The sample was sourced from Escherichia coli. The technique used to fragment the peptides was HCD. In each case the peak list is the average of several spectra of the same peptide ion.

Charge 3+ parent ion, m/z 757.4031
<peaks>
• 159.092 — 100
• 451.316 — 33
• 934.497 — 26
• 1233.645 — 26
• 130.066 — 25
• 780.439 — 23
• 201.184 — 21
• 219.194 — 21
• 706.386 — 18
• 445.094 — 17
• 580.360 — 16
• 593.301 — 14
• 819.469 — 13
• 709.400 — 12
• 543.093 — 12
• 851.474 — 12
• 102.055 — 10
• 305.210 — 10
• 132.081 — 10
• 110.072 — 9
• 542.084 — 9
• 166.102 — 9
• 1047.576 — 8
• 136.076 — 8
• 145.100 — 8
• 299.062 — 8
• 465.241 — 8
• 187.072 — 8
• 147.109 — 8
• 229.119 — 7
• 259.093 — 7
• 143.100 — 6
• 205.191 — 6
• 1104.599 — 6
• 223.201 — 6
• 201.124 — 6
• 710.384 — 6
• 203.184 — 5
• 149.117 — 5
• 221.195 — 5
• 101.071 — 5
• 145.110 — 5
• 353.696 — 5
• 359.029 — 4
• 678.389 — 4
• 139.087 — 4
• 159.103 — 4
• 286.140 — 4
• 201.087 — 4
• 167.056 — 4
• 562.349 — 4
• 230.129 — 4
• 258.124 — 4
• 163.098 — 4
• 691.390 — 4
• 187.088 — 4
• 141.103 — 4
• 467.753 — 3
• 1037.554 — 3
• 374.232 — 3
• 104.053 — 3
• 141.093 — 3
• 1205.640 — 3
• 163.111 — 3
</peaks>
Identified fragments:
imm(W) 159.092
y1 451.316
b5 934.497
b8 1233.645
y4 780.439
b3 706.386
y2 580.360
b2 593.301
b4 819.469
y3 709.400
y5 851.474
imm(E) 102.055
cleaved tag 305.210
b6 1047.576
b1 465.241
GE internal 187.072
ID internal 229.119
EE internal 259.093
b7 1104.599
ID-CO internal 201.124
imm(Q) 101.071
a3 678.389
DLG internal 286.140
AE internal 201.087
y2-H2O 562.349
WA-CO internal 230.129
WA internal 258.124
y3-H2O 691.390
y6 1037.554
a8 1205.640
Proposed sequence: [+304.2054]-C[+57.0215]QLIDLGEWAAEEK[+304.2054]
Confidence: confident
Other possibilities: none
Mods: an iTRAQ 8-plex tag on the N-terminus, carbamidomethylation on C1 and an iTRAQ 8-plex tag on K14; Elemental formula: C86[13C]14H160N24[15N]2O31S; Calculated mass: 2269.1874 Da; Bond coverage: 13 of 13; Taxon: Escherichia coli